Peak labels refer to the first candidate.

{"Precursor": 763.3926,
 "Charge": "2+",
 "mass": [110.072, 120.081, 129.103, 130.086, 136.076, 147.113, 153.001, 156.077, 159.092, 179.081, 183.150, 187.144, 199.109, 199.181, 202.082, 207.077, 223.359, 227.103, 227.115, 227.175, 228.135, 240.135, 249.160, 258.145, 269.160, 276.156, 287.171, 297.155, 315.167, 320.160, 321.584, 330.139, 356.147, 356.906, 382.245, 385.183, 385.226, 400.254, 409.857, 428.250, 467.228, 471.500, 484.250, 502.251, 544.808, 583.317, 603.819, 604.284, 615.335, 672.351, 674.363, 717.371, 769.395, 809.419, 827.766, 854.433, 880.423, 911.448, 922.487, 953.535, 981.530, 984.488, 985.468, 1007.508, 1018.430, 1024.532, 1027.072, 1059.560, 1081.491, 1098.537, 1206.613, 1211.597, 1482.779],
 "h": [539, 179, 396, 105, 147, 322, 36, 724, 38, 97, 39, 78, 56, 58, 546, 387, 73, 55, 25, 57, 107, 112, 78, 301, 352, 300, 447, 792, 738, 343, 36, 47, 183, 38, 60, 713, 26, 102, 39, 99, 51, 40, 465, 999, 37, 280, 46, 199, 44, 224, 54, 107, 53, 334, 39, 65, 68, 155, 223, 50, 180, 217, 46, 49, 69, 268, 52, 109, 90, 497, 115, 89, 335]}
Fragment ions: 147.113 [y1 +K], 276.156 [y2 +E], 502.251 [y4 +PE], 615.335 [y5 +L], 672.351 [y6 +G], 809.419 [y7 +H], 922.487 [y8 +L], 1059.560 [y9 +H], 1206.613 [y10 +F], 603.819 [y10^2+], 207.077 [b1 +(carb)-Y], 320.160 [b2 +L], 467.228 [b3 +F], 604.284 [b4 +H], 717.371 [b5 +L], 854.433 [b6 +H], 911.448 [b7 +G], 1024.532 [b8 +L], 129.103 [y1-18], 130.086 [y1-17], 258.145 [y2-18], 179.081 [a1], 356.147 [internal-PEE], 110.072 [Imm-H], 120.081 [Imm-F], 136.076 [Imm-Y]
Likeliest peptide: (carb)-YLFHLHGLPEEK
How sure: likely
Precursor neutral mass: 1524.771 Da

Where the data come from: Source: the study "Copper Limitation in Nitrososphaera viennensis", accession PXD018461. The sample was prepared from Nitrososphaera viennensis EN76. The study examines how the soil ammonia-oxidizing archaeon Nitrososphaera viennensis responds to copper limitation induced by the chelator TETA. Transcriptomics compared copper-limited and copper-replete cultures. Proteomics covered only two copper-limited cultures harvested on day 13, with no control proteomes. Experimental condition: strain: EN76; material: cells; treatment: copper limitation (TETA chelator); time: 13 days; extract: TRIzol protein extract. The proteins were cleaved with trypsin. Spectra from Q Exactive Plus. Note that fragments of known charge are reported as if singly charged.